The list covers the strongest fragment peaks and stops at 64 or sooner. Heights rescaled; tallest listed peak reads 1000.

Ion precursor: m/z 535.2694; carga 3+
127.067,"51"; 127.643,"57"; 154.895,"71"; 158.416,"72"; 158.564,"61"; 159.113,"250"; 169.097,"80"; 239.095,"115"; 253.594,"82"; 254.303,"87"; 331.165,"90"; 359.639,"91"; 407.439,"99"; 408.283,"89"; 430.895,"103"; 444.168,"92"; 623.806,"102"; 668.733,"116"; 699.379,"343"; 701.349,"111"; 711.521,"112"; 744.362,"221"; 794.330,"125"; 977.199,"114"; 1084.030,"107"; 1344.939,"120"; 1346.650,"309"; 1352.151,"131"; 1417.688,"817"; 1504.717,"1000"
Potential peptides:
1. VSATSDKSEPNAAAQK, probability 90%
Monoisotopic mass: 1602.7849 Da | Mass error: +0.9 ppm | Matched intensity: 58% | Bond coverage: 4 of 15 | Stretches of unproven order: T4-E9, P10-K16
Assignments: 1504.717 (y(15)), 1417.688 (y(14)), 699.379 (y(7)), 1346.650 (y(13)), 159.113 (a(2)), 744.362 (y(15)-NH3++), 169.097 (b(2)-H2O)

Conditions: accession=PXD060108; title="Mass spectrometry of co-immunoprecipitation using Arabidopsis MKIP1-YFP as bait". Derived from Arabidopsis thaliana. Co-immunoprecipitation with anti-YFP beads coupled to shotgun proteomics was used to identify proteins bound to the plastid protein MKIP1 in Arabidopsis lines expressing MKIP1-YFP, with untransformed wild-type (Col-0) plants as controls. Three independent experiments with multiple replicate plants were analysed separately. Sample details: strain: Col-0; extract: anti-YFP co-immunoprecipitate. enzyme=trypsin. Instrument of acquisition: Q Exactive. Note that fragments of known charge are reported as if singly charged.